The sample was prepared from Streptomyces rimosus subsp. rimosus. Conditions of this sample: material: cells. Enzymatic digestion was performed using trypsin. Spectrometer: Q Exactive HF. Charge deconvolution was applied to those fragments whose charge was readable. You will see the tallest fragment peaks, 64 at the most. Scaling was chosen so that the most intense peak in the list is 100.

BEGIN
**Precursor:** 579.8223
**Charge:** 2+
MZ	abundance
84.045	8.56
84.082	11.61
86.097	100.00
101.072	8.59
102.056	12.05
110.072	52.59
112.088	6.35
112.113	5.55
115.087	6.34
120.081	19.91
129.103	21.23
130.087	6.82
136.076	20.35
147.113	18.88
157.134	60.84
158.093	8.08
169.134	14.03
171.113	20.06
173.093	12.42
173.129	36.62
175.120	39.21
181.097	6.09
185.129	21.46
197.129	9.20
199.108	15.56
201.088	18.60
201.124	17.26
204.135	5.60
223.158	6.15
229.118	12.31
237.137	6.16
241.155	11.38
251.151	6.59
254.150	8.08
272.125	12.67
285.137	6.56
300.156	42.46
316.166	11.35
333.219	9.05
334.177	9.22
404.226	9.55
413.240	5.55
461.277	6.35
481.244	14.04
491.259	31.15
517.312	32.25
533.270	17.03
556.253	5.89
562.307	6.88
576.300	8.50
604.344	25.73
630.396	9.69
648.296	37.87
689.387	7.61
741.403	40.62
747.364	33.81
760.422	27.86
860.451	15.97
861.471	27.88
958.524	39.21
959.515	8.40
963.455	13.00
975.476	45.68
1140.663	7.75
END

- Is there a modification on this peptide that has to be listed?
  No.

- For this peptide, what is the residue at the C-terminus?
  Lysine, symbol K.

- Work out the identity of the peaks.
  147.11,y(1)
461.28,y(4)
576.30,y(5)
689.39,y(6)
760.42,y(7)
861.47,y(8)
958.52,y(9)
201.12,b(2)
129.10,y(1)-H2O
130.09,y(1)-NH3
173.13,a(2)
300.16,internal AID
84.08,imm K-NH3
86.10,imm L/I

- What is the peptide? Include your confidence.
  #1 SLPTAIDNSLK: 0.99

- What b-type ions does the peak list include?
  b2.